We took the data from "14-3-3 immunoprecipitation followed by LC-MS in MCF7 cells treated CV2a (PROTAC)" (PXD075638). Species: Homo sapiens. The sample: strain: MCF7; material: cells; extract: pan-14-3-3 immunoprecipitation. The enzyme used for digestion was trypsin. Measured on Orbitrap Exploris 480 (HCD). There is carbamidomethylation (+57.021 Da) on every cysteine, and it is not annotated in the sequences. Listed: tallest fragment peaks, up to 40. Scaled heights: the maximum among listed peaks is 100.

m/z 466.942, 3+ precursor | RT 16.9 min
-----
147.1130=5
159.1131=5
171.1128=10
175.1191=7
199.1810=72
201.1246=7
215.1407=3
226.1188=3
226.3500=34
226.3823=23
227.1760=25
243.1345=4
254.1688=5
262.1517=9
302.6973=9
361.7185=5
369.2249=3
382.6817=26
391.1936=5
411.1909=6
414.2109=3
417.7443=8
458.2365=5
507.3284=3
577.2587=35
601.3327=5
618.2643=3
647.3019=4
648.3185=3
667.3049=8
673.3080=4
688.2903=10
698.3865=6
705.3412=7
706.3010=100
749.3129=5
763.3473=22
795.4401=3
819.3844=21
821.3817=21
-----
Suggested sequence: LKPAPPPPPAASAGK - fairly confident, 90%
Elemental formula: C65H107N17O17; Source protein: Tyrosine-protein kinase ABL1 (ABL1, P00519); Location: 895-909; Organism: Homo sapiens; Precursor neutral mass: 1397.804 Da
Identified fragments:
y1+	147.1130
b5++	254.1688
b6++	302.6973
b5+	507.3284
y7+	601.3327
y8+	698.3865
y9+	795.4401
Apparently also in the isolation window: LLEGEESR, 2+, precursor 466.74. Ions: y1+ 175.1191, b2+ 227.1760, y2+ 262.1517, y3+ 391.1936, y5+ 577.2587, y6+ 706.3010, y7+ 819.3844